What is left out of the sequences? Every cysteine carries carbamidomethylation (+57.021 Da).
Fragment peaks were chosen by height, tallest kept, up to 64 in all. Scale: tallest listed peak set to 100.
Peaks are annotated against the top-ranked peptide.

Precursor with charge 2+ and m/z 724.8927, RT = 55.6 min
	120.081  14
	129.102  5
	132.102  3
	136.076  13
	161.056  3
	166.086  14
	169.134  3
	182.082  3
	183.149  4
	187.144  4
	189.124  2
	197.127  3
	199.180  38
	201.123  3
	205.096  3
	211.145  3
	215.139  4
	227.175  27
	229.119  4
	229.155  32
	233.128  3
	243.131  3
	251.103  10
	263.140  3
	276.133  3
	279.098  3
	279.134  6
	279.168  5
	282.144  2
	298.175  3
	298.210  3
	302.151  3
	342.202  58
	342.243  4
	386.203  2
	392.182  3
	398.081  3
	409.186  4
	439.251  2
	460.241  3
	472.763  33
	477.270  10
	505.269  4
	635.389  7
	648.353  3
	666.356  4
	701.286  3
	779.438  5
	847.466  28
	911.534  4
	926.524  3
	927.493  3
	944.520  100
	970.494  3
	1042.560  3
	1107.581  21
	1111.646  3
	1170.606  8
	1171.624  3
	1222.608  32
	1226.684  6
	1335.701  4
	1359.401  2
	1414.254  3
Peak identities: 166.086 -> y1 +F, 279.168 -> y2 +L, 635.389 -> y5 +RVT, 847.466 -> y7 +PD, 944.520 -> y8 +P, 472.763 -> y8^2+, 1107.581 -> y9 +Y, 1222.608 -> y10 +D, 1335.701 -> y11 +L, 227.175 -> b2 +LL, 342.202 -> b3 +D, 505.269 -> b4 +Y, 970.494 -> b8, 1170.606 -> b10 +VT, 927.493 -> y8-NH3, 199.180 -> a2, 477.270 -> a4, 187.144 -> internal TL-CO, 197.127 -> internal TL-H2O, 201.123 -> internal VT, 215.139 -> internal TL, 229.119 -> internal LD, 251.103 -> internal DY-CO, 279.098 -> internal DY, 392.182 -> internal LDY, 666.356 -> internal PPDRVT, 120.081 -> F immonium, 136.076 -> Y immonium
Candidate peptides:
#1 LLDYPPDRVTLF: 99%
Theoretical neutral mass: 1447.7711 Da | Explained intensity: 76% | Bonds covered: 9 of 11 | Protein match: Multifunctional procollagen lysine hydroxylase and glycosyltransferase LH3 (PLOD3, O60568) | Location: 320-331 | Organism: Homo sapiens | Residues the ladder does not order: P6-D7, V9-T10

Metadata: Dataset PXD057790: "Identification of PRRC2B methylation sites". Taxonomy: Homo sapiens. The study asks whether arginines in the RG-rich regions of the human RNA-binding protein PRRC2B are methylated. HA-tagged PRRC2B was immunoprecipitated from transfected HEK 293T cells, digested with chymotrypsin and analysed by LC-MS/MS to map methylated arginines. Sample details: strain: HEK 293T; extract: chymotrypsin digest. The digesting enzyme was chymotrypsin. Fragmentation was carried out by HCD, with Q Exactive as the instrument.